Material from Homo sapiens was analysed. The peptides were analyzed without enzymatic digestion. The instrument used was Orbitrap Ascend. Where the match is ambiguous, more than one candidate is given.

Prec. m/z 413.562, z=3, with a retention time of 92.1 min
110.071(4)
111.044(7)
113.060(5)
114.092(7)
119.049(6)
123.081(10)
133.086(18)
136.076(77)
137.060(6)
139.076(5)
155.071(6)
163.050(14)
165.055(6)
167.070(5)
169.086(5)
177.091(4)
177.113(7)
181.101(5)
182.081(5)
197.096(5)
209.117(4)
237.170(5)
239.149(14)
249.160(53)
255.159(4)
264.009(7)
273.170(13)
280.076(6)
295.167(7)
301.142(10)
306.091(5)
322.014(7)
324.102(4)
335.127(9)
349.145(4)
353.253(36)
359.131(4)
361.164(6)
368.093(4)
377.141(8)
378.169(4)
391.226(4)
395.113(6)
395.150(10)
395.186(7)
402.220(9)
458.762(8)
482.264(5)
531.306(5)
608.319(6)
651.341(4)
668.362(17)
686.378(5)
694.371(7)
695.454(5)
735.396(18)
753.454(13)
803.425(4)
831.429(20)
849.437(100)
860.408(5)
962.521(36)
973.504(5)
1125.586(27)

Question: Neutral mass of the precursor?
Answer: Applying (m/z − 1.00728) × 3 yields 1237.664 Da.

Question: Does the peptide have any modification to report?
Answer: No, nothing to report.

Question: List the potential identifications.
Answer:
1) LYINFRHLY, confident, 99%

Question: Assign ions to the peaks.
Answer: 110.071 H immonium, 136.076 Y immonium, 182.081 y1+, 249.160 a2+, 295.167 y2+, 531.306 internal INFR, 735.396 y5+, 849.437 y6+, 962.521 y7+, 1125.586 y8+

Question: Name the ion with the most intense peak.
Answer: At m/z 849.437: y6+, corresponding to the last 6 residues (NFRHLY), charge 1+.